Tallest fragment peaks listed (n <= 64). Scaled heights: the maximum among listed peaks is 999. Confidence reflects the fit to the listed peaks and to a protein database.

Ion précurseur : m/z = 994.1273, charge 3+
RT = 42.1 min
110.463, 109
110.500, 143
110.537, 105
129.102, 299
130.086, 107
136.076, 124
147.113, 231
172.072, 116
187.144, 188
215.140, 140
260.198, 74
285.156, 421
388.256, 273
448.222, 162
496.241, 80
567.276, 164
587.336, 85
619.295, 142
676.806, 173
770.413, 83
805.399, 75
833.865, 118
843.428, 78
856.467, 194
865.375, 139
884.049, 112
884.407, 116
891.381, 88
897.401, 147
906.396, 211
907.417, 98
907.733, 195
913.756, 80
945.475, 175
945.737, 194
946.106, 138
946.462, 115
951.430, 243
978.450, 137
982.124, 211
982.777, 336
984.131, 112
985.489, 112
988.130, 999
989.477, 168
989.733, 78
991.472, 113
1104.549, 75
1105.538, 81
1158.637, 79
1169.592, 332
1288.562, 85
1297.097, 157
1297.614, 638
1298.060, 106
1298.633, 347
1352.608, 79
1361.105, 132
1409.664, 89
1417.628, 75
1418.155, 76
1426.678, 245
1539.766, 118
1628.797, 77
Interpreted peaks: 147.113 is y1+ | 260.198 is y2+ | 388.256 is y4+ | 1352.608 is y12+ | 676.806 is y12++ | 906.396 is y16++ | 946.106 is y25+++ | 770.413 is b7+ | 1169.592 is b11+ | 891.381 is b16++ | 1361.105 is b25++ | 1417.628 is b26++ | 129.102 is y1-H2O+ | 130.086 is y1-NH3+ | 897.401 is y16-H2O++ | 1409.664 is y25-H2O++ | 1288.562 is b23-NH3++ | 988.130 is p-H2O+++ | 285.156 is internal NLG | 136.076 is Y immonium
Best candidate: GSLNRIENLGDWSADDLSYYGLDGAIK and a calcium ion in place of two protons (+37.947 Da), position not fixed by the fragments, uncertain

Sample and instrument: The study covers Cellulophaga lytica and Pseudosulfitobacter pseudonitzschiae. Experimental condition: material: cells from agar colonies; medium: RMAR agar (1.2% agar). Protease used: trypsin. For these measurements the instrument was Orbitrap Exploris 480 and fragmentation was done by HCD.